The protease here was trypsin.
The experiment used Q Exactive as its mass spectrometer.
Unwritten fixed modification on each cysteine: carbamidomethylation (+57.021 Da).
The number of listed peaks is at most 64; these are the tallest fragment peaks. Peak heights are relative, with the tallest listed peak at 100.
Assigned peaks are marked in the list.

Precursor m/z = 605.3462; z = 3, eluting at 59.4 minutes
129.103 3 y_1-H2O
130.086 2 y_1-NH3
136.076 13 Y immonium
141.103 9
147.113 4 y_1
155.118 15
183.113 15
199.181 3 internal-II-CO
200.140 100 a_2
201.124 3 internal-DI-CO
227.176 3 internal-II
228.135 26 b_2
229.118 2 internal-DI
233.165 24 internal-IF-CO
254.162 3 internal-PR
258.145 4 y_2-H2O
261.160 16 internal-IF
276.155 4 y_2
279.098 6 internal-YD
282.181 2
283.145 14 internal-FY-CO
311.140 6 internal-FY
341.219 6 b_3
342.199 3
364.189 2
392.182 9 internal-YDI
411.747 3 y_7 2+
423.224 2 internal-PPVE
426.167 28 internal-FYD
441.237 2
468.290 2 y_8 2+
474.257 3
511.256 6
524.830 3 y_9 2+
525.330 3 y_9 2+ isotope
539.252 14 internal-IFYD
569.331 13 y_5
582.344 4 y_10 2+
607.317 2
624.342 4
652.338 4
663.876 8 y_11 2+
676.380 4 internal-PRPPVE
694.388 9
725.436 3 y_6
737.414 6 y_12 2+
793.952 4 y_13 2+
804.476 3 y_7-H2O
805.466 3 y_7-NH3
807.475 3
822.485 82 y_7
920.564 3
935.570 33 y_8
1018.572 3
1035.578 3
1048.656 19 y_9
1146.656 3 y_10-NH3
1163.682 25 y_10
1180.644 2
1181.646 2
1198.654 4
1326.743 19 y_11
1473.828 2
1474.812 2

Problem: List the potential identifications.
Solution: NIIFYDILPRPPVEK, 99%

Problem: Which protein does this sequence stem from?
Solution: Chromosome 2, complete genome (FG03885.1, A0A098DJZ7, Gibberella zeae), residues 5 to 19.

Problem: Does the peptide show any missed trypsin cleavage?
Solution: Missed sites: 0.

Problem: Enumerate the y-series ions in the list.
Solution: y1, y2, y5, y6, y7, y8, y9, y10, y11, y12 and y13.